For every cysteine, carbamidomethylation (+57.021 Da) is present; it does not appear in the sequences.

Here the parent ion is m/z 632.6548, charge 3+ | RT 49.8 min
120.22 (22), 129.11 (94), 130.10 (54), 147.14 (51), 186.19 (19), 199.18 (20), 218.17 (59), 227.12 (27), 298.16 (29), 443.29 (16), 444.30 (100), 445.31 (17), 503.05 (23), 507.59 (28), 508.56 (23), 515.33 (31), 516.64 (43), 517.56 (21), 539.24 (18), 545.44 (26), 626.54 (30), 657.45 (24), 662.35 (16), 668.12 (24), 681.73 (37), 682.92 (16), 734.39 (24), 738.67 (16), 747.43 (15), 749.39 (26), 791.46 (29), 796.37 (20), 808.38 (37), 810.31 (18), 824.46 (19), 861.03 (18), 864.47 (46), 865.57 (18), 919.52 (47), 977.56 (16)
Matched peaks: {"y1 +K": 147.14, "y2 +A": 218.17, "y4 +PE": 444.30, "y5 +A": 515.33, "y6 +F": 662.35, "y7 +S": 749.39, "y8 +D": 864.47, "y9 +L": 977.56, "y13^2": 681.73, "b6": 734.39, "b7 +G": 791.46, "b8 +K": 919.52, "b9^2 +L": 516.64, "y1-H2O": 129.11, "precursor-H2O^3": 626.54, "y4 13C": 445.31, "y8 13C": 865.57}
Peptide: FDDRVTGKLDSFAPEAK
Estimated confidence: 99%
Modifications: none; Monoisotopic mass: 1894.9425 Da; Precursor mass error: +0.0 ppm; Share of listed intensity explained: 56%; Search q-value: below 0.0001; From protein: Acetolactate synthase (ilvB, I7FZV4); Protein positions: 314-330; Residues whose order the peaks leave open: F1-R4, V5-T6, P14-E15

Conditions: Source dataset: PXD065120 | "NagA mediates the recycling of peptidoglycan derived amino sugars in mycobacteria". The sample derives from Mycolicibacterium smegmatis. Conditions of this sample: material: whole cells; medium: Middlebrook 7H9; time: mid-exponential phase (OD600 0.8); genotype: wild type. Enzyme used for proteolysis: trypsin. The instrument was Orbitrap Fusion. Expect fragment mass errors of up to 0.5 m/z.